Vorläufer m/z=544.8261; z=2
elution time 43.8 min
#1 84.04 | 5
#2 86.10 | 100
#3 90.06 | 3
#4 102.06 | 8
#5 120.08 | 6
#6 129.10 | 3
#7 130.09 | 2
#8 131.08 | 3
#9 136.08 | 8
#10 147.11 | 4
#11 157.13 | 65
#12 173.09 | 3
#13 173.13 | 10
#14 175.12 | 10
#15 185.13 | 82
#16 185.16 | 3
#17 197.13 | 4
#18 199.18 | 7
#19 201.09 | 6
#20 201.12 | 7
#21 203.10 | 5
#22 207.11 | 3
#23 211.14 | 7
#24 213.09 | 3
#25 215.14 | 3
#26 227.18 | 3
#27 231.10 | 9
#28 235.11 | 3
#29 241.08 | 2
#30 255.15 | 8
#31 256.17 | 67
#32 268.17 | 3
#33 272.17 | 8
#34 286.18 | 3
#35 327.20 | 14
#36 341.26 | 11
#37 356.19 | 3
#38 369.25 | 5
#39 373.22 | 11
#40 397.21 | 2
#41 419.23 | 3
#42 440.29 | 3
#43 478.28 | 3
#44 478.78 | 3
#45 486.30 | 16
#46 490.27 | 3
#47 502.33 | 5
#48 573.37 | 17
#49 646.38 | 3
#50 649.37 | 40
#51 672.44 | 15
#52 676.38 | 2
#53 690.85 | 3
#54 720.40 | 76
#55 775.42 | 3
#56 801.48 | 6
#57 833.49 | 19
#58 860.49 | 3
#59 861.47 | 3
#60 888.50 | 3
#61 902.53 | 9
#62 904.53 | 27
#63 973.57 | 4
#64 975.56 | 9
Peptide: LAAIAYITPR
P(correct): 99%
Not ruled out: none
Chemical formula: C51H85N13O13
Calculated monoisotopic mass: 1087.6390 Da
Explained intensity: 76%
Cleavages seen: 9 of 9
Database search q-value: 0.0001
From protein: Ssr3341 protein (ssr3341, P74112)
Location: 60-69
Taxon: Synechocystis sp.
Order taken from the database: none
Peak annotations: 175.12 y1 | 272.17 y2 | 373.22 y3 | 486.30 y4 | 649.37 y5 | 720.40 y6 | 833.49 y7 | 904.53 y8 | 975.56 y9 | 185.13 b2 | 256.17 b3 | 369.25 b4 | 440.29 b5 | 255.15 y2-NH3 | 356.19 y3-NH3 | 157.13 a2 | 341.26 a4 | 197.13 internal IT-H2O | 207.11 internal AY-CO | 215.14 internal IT | 235.11 internal AY | 327.20 internal AAIA | 419.23 internal AIAY | 86.10 immonium L/I | 136.08 immonium Y

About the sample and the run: Derived from Synechocystis sp. PCC 6803 substr. GT-I. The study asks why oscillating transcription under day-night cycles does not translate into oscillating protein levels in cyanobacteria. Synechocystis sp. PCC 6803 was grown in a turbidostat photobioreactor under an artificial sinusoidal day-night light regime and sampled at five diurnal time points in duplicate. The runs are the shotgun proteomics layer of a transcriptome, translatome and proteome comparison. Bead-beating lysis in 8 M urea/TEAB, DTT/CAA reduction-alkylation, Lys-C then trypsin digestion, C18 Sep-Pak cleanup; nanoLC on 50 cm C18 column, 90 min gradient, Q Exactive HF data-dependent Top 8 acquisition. Protein digestion was performed with trypsin. The spectra come from Q Exactive HF, and fragmentation was by HCD.